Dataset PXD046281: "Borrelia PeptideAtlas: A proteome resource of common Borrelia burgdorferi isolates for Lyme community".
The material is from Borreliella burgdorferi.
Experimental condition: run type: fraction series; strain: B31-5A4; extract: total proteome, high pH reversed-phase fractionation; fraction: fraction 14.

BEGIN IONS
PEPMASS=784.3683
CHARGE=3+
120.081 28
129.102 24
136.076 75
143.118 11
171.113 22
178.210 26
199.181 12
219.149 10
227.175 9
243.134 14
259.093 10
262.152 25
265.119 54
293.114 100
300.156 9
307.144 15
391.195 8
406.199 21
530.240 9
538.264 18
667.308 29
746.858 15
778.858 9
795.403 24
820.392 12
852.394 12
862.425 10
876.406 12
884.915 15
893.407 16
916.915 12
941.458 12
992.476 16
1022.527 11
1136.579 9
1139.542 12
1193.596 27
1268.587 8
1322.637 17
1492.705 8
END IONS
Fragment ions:
262.152  y2
391.195  y3
538.264  y4
667.308  y5
1022.527  y8
1136.579  y9
1193.596  y10
1322.637  y11
778.858  y13++
852.394  y14++
916.915  y15++
293.114  b2
406.199  b3
795.403  b6
1492.705  y13-CH4SO
746.858  y13-CH4SO++
820.392  y14-CH4SO++
884.915  y15-CH4SO++
265.119  a2
199.181  internal II-CO
227.175  internal II
243.134  internal EI
120.081  F immonium
136.076  Y immonium
Call: YEIIEFSM[Oxidation]EGNNLKEFESR 0.99
Elemental formula: C103H155N25O36S; Intensity explained: 72%; Measured neutral mass: 2350.083 Da